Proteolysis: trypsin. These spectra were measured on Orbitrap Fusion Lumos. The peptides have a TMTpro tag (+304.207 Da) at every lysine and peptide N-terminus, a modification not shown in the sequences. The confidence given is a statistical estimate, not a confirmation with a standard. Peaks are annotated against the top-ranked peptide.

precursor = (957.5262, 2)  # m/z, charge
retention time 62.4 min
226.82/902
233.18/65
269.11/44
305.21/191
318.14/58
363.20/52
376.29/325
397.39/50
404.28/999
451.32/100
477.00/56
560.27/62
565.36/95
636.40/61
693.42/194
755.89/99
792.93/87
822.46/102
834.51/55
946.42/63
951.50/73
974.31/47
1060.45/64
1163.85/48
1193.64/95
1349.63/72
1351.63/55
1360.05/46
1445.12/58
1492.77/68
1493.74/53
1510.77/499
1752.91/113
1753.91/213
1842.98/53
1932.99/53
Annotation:
- y1, 451.32
- y2, 565.36
- y3, 636.40
- y4, 693.42
- y5, 822.46
- y6, 951.50
- y8, 1193.64
- y11, 1510.77
- y11^2+, 755.89
- b1, 404.28
- b5, 834.51
- y11-18, 1492.77
- y11-17, 1493.74
- a1, 376.29
- PGY internal, 318.14
- PGYLE internal, 560.27
- whole tag, 305.21
Possible peptides:
#1 VPGYLEEEGANK | confident
Modified residues: only the fixed ones
Explained intensity: 59%
Cleavages seen: 9 of 11
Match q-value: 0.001
Precursor neutral mass: 1913.038 Da